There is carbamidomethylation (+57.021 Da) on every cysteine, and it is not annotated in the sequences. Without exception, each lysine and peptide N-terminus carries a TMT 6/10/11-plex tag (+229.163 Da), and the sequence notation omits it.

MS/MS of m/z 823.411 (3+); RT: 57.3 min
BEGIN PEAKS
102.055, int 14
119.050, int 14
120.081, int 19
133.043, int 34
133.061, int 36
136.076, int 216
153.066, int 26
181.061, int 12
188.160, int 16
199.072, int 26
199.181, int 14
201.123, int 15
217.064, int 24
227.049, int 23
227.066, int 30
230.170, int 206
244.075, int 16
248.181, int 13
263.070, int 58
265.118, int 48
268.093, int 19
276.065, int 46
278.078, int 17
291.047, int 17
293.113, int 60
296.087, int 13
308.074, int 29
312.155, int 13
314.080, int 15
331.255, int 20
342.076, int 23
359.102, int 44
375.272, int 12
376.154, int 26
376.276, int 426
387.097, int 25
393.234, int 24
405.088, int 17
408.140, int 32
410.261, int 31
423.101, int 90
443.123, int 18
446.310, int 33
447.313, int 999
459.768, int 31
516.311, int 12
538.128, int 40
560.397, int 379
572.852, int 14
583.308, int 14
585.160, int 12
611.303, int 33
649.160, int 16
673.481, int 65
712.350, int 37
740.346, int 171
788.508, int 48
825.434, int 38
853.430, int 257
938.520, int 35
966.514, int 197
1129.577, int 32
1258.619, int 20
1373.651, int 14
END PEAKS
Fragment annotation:
m/z 376.28: y1 +K
m/z 447.31: y2 +A
m/z 560.40: y3 +I
m/z 673.48: y4 +L
m/z 788.51: y5 +D
m/z 393.23: b1 +Y
m/z 611.30: b2 +W[Dioxidation]
m/z 740.35: b3 +E
m/z 853.43: b4 +L
m/z 966.51: b5 +I
m/z 1129.58: b6 +Y
m/z 1258.62: b7 +E
m/z 1373.65: b8 +D
m/z 583.31: a2
m/z 712.35: a3
m/z 825.43: a4
m/z 938.52: a5
m/z 263.07: internal M[Oxidation]D
m/z 265.12: internal YE-CO
m/z 276.07: internal DC
m/z 293.11: internal YE
m/z 308.07: internal CM[Oxidation]
m/z 376.15: internal M[Oxidation]DL
m/z 408.14: internal YED
m/z 423.10: internal DCM[Oxidation]
m/z 538.13: internal DCM[Oxidation]D
m/z 102.06: imm(E)
m/z 133.04: imm(C(cam))
m/z 136.08: imm(Y)
m/z 230.17: tag ion
Suggested sequence: YW[Dioxidation]ELIYEDCM[Oxidation]DLIAK (highly likely, 90%)
Modified residues: dioxidation on W2 and oxidation on M10; Backbone bonds with an ion: 13 of 14; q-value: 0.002; Protein's organism: Mus musculus; Order not shown by the fragments: C9-M10

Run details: organism=Mus musculus. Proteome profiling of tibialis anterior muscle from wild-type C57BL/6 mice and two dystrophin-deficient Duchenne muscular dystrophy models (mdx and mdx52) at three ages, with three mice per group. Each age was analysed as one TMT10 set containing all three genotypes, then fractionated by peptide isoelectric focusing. Recorded for this sample: strain: C57BL/6 background; material: tibialis anterior muscle; health: mixed: healthy and Duchenne muscular dystrophy models; multiplexed genotypes: wild type, mdx, mdx52 (3 mice each); fraction: IEF fraction 15. The protease here was trypsin. Acquisition details: instrument Q Exactive, fragmentation HCD.